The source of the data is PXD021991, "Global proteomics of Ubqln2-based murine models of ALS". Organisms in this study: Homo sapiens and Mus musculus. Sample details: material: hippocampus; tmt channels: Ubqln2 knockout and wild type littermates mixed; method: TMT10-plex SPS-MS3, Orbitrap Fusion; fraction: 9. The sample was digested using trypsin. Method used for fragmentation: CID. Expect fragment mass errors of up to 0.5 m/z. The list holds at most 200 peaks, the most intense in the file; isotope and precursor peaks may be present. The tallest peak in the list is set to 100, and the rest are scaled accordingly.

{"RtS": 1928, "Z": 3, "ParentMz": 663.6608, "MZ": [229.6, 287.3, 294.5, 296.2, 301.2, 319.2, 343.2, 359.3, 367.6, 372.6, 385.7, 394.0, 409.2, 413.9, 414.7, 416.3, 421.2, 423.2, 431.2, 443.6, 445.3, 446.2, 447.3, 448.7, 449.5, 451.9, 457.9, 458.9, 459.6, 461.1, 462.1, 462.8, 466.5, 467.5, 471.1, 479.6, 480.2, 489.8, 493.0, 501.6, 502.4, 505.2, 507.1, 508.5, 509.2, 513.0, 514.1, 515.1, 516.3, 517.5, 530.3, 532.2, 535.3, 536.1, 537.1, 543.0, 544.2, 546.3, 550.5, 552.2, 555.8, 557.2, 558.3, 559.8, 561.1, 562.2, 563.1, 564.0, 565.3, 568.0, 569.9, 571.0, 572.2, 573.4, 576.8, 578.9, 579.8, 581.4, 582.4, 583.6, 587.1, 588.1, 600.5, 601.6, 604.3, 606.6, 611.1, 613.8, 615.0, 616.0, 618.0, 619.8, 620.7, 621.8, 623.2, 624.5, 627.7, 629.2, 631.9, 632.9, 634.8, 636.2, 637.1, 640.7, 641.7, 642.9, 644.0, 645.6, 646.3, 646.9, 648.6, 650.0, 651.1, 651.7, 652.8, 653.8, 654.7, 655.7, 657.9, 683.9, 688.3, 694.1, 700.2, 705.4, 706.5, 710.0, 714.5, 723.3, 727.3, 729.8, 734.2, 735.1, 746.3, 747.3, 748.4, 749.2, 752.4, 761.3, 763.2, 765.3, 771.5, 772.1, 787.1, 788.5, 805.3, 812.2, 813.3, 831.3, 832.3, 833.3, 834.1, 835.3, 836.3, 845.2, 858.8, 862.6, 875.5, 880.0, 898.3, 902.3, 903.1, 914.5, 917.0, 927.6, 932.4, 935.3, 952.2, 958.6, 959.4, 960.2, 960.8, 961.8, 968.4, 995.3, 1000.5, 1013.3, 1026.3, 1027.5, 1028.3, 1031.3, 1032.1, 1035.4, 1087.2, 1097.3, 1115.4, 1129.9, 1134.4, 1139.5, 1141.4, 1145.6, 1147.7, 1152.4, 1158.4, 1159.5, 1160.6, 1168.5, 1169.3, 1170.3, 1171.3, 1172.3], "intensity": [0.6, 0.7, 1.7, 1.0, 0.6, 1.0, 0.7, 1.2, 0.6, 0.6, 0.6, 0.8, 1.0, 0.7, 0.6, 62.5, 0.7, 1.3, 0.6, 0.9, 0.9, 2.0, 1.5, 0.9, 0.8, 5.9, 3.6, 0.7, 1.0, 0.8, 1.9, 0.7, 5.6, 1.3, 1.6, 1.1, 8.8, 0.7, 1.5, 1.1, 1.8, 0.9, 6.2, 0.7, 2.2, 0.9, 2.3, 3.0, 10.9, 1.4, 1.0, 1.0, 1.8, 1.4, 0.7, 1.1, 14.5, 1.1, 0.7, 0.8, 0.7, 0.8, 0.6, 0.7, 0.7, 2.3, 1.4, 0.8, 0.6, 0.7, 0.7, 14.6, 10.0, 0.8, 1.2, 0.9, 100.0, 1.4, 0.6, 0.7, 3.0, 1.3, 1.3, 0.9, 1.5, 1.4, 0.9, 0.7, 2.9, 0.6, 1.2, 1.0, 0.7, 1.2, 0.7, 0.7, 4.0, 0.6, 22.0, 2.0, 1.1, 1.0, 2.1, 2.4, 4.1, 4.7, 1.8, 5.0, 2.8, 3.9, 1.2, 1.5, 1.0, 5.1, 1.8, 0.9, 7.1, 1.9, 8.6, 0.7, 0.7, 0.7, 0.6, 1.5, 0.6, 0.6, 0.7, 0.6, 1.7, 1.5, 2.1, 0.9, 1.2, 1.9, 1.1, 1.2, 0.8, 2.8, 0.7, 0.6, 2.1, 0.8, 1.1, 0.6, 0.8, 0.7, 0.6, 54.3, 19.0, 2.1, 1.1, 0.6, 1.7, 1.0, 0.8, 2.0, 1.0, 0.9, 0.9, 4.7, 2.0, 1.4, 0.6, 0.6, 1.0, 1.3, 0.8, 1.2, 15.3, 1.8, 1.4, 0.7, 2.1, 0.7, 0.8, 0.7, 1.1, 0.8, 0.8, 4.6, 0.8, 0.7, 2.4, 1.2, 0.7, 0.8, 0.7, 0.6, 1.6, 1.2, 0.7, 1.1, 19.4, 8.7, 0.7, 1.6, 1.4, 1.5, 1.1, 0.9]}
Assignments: 637.1 [y6] | 734.2 [y7] | 831.3 [y8] | 416.3 [y8^2] | 902.3 [y9] | 451.9 [y9^2] | 959.4 [b7] | 480.2 [b7^2] | 1158.4 [b9] | 579.8 [b9^2] | 544.2 [a3 or b8^2] | 571.0 [b9-18^2 or b9-17^2] | 657.9 [precursor-18^3] | 735.1 [y7 13C] | 832.3 [y8 13C] | 903.1 [y9 13C] | 1159.5 [b9 13C]
Candidate peptides:
1. [+229.1629]-TQLSEGNQAPPTGC[+57.0215]SGR	0.99
Chemical formula: C77[13C]4H134N25[15N]O30S
Calculated mass: 1987.9584 Da
Mass error: +1.1 ppm
Backbone bonds with an ion: 5 of 16
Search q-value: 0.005
Protein match: Kinesin-like protein KIFC2 (Kifc2, O08672)
Location: 386-402
Species: Mus musculus
Neutral mass: 1987.961 Da